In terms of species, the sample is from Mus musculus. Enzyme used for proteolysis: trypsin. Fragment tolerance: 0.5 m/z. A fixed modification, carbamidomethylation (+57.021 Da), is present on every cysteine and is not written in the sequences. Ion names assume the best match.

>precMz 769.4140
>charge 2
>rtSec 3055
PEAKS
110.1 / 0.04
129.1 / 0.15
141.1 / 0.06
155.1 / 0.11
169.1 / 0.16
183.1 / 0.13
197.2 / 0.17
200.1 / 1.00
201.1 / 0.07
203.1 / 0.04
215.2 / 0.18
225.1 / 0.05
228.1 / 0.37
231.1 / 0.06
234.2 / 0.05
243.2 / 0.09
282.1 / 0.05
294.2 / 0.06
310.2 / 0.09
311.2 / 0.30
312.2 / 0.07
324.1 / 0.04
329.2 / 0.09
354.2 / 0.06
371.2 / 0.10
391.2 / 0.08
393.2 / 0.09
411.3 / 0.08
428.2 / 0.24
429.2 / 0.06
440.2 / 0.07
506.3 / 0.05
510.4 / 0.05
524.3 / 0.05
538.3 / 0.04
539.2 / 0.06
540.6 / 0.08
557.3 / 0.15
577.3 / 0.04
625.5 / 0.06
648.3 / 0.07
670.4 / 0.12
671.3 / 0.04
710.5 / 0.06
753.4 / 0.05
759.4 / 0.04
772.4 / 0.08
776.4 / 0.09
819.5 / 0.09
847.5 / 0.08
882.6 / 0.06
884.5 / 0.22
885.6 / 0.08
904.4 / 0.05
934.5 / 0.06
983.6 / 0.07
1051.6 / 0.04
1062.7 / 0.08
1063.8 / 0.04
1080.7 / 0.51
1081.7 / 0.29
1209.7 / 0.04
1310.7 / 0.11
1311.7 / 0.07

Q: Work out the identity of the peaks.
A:
ion	m/z
y2 +SK	234.2
y3 +H	371.2
y4 +G	428.2
y5 +E	557.3
y6 +L	670.4
y8 +IT	884.5
y9 +V	983.6
y10 +P	1080.7
y11 +E	1209.7
y12 +T	1310.7
b2 +NI	228.1
b3 +T	329.2
y1-H2O	129.1
y3-NH3	354.2
y4-NH3	411.3
y5-H2O	539.2
y7-H2O	753.4
y10-H2O	1062.7
b3-H2O	311.2
b4-H2O	440.2
b5-NH3	538.3
a2	200.1
H immonium	110.1
y4 13C	429.2
y6 13C	671.3
y8 13C	885.6
y10-H2O 13C	1063.8
y10 13C	1081.7
y12 13C	1311.7

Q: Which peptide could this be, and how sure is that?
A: NITEPVITLEGHSK, confident, 99%